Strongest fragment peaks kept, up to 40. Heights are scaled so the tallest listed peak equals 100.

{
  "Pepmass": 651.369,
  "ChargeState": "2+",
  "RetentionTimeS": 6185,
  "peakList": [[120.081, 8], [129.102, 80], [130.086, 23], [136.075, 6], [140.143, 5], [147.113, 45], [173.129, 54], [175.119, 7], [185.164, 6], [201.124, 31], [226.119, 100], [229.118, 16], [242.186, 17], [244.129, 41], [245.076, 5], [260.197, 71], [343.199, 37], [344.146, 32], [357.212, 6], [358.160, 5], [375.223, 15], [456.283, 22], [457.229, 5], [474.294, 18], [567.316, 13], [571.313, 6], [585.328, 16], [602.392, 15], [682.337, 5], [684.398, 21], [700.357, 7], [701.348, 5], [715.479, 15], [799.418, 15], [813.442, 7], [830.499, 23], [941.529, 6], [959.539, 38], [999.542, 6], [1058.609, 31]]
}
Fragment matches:
147.113,y1 +K
260.197,y2 +L
375.223,y3 +D
474.294,y4 +V
602.392,y5 +K
715.479,y6 +L
830.499,y7 +D
959.539,y8 +E
1058.609,y9 +V
244.129,b2 +[Carbamyl]-SI
343.199,b3 +V
700.357,b6 +EDL
129.102,y1-H2O
130.086,y1-NH3
242.186,y2-H2O
357.212,y3-H2O
456.283,y4-H2O
941.529,y8-H2O
226.119,b2-H2O
682.337,b6-H2O
201.124,internal VE-CO
229.118,internal VE
245.076,internal ED
344.146,internal VED
358.160,internal EDL
457.229,internal IVED
Likeliest peptide: [Carbamyl]-SIVEDLKVDLK 90%
Mods: carbamylation on the N-terminus | Monoisotopic mass: 1300.7238 Da | Intensity explained: 80% | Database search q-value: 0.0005 | Species: Arabidopsis thaliana | Observed mass: 1300.723 Da

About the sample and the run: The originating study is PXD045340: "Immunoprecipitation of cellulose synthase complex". Sample species: Arabidopsis thaliana. Recorded for this sample: material: seedlings; genotype: expressing LTi6b-GFP; treatment: control bait LTi6b-GFP; time: 10 days old; extract: GFP-Trap immunoprecipitation, on-bead trypsin digest. Digested with trypsin. Instrument: Q Exactive (fragmentation by HCD).